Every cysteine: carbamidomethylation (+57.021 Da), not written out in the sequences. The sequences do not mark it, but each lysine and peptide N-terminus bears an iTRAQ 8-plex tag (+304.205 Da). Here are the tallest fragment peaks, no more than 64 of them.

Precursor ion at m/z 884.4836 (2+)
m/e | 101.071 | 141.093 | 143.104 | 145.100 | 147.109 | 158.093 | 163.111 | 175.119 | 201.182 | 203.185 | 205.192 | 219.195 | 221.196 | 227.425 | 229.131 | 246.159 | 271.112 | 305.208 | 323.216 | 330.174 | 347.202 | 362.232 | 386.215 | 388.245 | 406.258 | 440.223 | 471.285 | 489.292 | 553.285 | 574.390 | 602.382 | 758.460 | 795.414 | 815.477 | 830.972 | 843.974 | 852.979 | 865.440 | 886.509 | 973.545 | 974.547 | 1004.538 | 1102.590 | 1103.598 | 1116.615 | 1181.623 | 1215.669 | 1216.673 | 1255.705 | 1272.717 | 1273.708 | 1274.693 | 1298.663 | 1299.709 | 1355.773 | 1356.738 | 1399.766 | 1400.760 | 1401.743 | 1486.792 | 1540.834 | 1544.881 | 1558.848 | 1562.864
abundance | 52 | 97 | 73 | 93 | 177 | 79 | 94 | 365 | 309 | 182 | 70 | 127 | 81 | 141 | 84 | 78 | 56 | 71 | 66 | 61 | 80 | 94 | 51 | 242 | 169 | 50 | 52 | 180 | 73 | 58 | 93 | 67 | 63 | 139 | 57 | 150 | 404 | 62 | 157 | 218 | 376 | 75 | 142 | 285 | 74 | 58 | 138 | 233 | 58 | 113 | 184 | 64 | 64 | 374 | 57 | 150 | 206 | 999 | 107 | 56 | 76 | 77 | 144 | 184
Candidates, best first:
- TM(ox)LESAGGLIQTAR - very high
Modified residues: oxidation on M2; Share of listed intensity explained: 23%; Bonds covered: 10 of 13; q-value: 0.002; Order not fixed by the main ion series: G8-Q11
Ions assigned: 175.119 [y1], 973.545 [y10], 406.258 [b1], 886.509 [y9], 1102.590 [y11], 815.477 [y8], 1215.669 [y12], 602.382 [b3-CH4SO], 229.131 [y2-NH3], 347.202 [y3], 158.093 [y1-NH3], 246.159 [y2], 1116.615 [b9-CH4SO], 553.285 [b2], 758.460 [y7], 795.414 [b4], 330.174 [y3-NH3], 101.071 [imm Q]

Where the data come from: The origin of the sample is Capra hircus. Experimental condition: strain: Anhui white goat; material: ovary; itraq mix: prepubertal and pubertal ovaries. Proteins were cut into peptides with trypsin. The peptides were measured on Q Exactive HF.